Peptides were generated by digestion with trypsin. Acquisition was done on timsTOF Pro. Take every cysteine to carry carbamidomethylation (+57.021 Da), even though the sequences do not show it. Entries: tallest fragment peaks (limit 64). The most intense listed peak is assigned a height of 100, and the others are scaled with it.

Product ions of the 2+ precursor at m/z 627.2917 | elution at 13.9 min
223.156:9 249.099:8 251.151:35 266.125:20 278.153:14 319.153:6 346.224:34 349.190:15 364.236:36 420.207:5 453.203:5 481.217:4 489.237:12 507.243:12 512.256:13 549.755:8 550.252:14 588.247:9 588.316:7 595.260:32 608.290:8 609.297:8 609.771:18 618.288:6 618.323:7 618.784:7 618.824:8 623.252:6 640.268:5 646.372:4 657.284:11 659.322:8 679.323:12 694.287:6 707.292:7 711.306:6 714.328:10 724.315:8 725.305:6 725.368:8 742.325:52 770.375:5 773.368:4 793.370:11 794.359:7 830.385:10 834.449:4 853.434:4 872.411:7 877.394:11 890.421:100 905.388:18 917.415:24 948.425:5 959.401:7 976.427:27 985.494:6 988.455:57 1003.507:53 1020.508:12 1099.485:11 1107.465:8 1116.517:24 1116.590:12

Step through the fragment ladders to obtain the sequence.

The 2+ precursor at m/z 627.2917 corresponds to a neutral mass of 1252.569 Da.

y ladder from the C-terminus, baseline water + proton = 19.018:
y2 278.153: +259.135 = perhaps K + M (order unknown)
y3 349.190: +71.037 = A
y4 512.256: +163.066 = Y
y5 659.322: +147.066 = F
y6 773.368: +114.046 = N
y7 830.385: +57.017 = G
y8 917.415: +87.030 = S
y9 988.455: +71.040 = A
y10 1116.517: +128.062 = Q
From the last y ion to the whole peptide (MH+): 137.06 = H

The b ladder begins at 1.007 (a proton) and is read from the N-terminus:
b2 266.125: +265.118 = perhaps H + Q (order unknown)
b? 481.217: +215.092 = perhaps N + T, or Q + S (order unknown)
b? 595.260: +114.043 = N
b? 742.325: +147.065 = F
b? 905.388: +163.063 = Y
b? 976.427: +71.039 = A
b? 1107.465: +131.038 = M
Difference between MH+ less water and the last b ion: 128.10 = K

HQASGNFYAMK, calculated mass 1252.566 Da, is the peptide that was matched.

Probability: 0.99
Annotated peaks:
b2-NH3 249.099
b2 266.125
y2 278.153
b3-H2O 319.153
y3 349.190
b8++ 453.203
b5 481.217
y4 512.256
y10-H2O++ 549.755
y10-NH3++ 550.252
b6 595.260
precursor-H2O++ 618.288
precursor-NH3++ 618.784
y5 659.322
a7 714.328
b7-H2O 724.315
b7-NH3 725.305
b7 742.325
y6 773.368
y7 830.385
a8 877.394
b8 905.388
y8 917.415
b9-NH3 959.401
b9 976.427
y9 988.455
y10-NH3 1099.485
b10 1107.465
y10 1116.517
Probably co-isolated: HLIPNATSGESK [z=2] - b2 251.151, b3 364.236, y4 420.207, y5 507.243, y6 608.290, b6 646.372, y7 679.323, y8 793.370, b8 834.449, y9 890.421, y10 1003.507, b10 1020.508, y11 1116.590